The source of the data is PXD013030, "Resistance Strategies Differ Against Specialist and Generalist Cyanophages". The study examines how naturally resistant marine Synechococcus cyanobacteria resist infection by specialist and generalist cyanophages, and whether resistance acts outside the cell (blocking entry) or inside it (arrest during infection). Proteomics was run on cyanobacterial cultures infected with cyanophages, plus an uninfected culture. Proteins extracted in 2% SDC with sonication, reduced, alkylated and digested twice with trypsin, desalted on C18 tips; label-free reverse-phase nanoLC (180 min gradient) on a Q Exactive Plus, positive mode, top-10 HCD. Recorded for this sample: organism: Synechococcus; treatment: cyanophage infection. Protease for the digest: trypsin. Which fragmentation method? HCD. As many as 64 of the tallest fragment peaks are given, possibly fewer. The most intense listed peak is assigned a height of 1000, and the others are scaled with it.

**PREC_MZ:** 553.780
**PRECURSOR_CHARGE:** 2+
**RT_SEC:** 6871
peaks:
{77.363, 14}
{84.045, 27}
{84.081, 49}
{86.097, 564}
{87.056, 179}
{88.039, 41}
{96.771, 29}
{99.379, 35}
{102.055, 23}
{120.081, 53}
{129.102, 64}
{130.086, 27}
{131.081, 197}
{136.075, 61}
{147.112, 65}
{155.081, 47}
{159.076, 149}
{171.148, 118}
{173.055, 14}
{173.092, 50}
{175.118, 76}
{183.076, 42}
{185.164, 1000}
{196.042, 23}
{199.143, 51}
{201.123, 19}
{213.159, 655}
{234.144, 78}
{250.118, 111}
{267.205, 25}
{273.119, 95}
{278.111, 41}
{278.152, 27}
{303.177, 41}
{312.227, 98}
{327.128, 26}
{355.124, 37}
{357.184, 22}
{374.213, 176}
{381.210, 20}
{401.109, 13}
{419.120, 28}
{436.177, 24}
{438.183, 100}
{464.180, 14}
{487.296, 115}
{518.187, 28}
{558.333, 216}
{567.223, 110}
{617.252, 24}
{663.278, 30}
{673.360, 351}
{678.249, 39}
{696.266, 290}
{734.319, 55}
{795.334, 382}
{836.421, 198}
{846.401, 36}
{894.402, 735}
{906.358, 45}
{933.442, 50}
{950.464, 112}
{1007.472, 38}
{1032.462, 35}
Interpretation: VIVVEEC(+57.02)MK
Posterior probability: 99%
Other contenders: none close
Formula: C47H83N11O15S2
Calculated mass: 1105.5512 Da
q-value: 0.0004
Precursor neutral mass: 1105.545 Da
Residues whose order the peaks leave open: V1-I2
Ion assignments: immonium E-H2O (84.045), immonium K-NH3 (84.081), immonium L/I (86.097), immonium E (102.055), y1-H2O (129.102), y1-NH3 (130.086), y1 (147.112), int(VV-CO) (171.148), a2 (185.164), int(VV) (199.143), b2 (213.159), y2 (278.152), b3 (312.227), int(EEC(+57.02)-H2O) (401.109), int(EEC(+57.02)) (419.120), y3 (438.183), int(VEEC(+57.02)) (518.187), y4 (567.223), y5-H2O (678.249), y5 (696.266), y6 (795.334), y7 (894.402)